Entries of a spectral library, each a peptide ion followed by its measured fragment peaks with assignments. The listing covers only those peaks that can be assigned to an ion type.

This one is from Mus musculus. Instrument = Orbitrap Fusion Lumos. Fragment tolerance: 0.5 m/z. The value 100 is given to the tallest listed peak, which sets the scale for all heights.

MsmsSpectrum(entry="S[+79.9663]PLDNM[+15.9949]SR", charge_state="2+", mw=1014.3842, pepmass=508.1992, mass=[157.1,167.1,175.0,262.3,280.2,378.2,392.1,395.2,424.9,459.2,523.3,638.2,639.2,751.3], ab=[10,16,14,12,100,9,10,10,22,37,18,83,17,32], ann=["y1-H2O","b2-H3PO4","y1","y2 or y4++","b3-H3PO4","b3","y3-NH3","b4-H3PO4","y7++","prec-H3PO4++","y4","y5","y5 isotope","y6"])
Chance of being right: 99%